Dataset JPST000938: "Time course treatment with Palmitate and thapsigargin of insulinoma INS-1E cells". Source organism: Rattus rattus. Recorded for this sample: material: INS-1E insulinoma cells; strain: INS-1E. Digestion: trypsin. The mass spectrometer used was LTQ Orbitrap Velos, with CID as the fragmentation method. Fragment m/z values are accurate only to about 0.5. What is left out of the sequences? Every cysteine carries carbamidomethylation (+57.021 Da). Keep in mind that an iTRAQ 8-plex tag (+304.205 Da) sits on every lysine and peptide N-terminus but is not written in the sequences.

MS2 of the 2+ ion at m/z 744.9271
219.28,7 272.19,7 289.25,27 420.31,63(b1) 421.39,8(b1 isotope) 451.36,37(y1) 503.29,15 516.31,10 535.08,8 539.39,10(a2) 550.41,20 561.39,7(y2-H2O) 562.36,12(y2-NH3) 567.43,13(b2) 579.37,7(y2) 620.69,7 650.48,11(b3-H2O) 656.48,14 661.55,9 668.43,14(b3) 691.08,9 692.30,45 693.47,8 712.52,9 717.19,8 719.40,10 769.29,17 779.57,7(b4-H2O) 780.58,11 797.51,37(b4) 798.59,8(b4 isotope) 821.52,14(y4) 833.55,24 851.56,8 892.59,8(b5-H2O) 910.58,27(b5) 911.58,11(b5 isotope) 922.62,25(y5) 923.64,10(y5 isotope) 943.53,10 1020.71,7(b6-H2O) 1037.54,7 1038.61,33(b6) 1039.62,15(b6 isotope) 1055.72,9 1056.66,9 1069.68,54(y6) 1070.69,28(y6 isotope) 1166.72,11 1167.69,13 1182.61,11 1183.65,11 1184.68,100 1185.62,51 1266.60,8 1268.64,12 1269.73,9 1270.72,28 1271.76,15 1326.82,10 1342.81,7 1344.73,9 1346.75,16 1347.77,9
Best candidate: DFTELQK
ID confidence: confident
Calculated monoisotopic mass: 1487.8445 Da
Share of listed intensity explained: 43%
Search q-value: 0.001
Source protein: Microtubule-actin cross-linking factor 1 (Macf1, D3ZHV2)
Observed mass: 1487.840 Da
Stretches of unproven order: none